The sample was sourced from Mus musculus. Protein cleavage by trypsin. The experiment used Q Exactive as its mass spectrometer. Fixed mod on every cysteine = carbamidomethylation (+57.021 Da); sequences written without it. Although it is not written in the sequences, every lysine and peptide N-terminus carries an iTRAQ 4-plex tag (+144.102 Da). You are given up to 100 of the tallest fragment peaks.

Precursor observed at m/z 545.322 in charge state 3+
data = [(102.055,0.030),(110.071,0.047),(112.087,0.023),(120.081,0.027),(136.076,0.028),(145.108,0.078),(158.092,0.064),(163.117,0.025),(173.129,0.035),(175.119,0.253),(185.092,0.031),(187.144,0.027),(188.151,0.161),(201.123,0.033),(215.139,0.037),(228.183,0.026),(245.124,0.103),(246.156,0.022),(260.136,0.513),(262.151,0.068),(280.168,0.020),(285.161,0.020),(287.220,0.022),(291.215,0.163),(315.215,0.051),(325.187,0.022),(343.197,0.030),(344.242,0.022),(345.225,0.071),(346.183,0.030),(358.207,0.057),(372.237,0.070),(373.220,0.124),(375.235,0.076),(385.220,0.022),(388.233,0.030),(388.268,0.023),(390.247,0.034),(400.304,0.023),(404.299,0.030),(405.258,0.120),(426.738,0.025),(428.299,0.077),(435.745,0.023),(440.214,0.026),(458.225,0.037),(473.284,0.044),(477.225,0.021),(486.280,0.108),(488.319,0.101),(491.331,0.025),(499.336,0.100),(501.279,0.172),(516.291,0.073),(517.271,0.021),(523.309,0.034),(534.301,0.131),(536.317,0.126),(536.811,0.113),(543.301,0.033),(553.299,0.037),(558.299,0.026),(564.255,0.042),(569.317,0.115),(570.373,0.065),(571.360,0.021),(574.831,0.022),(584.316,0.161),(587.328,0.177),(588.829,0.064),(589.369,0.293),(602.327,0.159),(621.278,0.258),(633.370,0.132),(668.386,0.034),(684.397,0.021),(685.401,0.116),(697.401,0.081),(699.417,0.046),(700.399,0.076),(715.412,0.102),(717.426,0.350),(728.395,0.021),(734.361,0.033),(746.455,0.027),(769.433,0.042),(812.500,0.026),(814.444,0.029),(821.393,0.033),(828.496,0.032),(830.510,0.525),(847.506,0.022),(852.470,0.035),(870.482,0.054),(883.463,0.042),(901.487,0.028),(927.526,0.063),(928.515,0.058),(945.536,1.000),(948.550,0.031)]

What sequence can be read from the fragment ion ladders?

The precursor m/z of 545.322 at charge 3+ translates to a neutral mass of 1632.944 Da.

From the C-terminus, the y series, with water plus one proton (19.018) as its origin:
y1 291.215: +272.197 = K(+144.10)
y2 405.258: +114.043 = N
y3 534.301: +129.043 = E
y4 633.370: +99.069 = V
y5 746.455: +113.085 = L/I
y6 847.506: +101.051 = T
y7 948.550: +101.044 = T
The gap from the last y ion to the whole peptide (MH+) is 685.40, which corresponds to a gap, left open

The b ions, taken from the N-terminus, build up from a proton (1.007):
b ion 372.237: +371.230 = a gap, perhaps A + R, or L/I + N, or Q + V, after taking off the terminal +144.10
b ion 486.280: +114.043 = N
b ion 587.328: +101.048 = T

Between the cleavages of b 587.328 and y 948.550, by the precursor mass: 99.08 = V

Putting the steps together: [gap 371.230]NTVTTLVENK. This is not a full sequence. L stands for leucine or isoleucine, which have the same mass.

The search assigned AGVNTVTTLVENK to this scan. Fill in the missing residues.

- [iTRAQ4plex]-AGV: calculated 371.229, observed 371.230
The peptide's calculated mass is 1632.929 Da.

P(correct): 0.90
Peak assignments: 102.055: Imm-E, 145.108: intact tag, 188.151: a1, 291.215: y1, 344.242: a3, 372.237: b3, 388.233: y2-NH3, 405.258: y2, 486.280: b4, 516.291: y3-H2O, 517.271: y3-NH3, 534.301: y3, 569.317: b5-H2O, 574.831: y9²⁺, 587.328: b5, 633.370: y4, 668.386: b6-H2O, 746.455: y5, 769.433: b7-H2O, 847.506: y6, 870.482: b8-H2O, 948.550: y7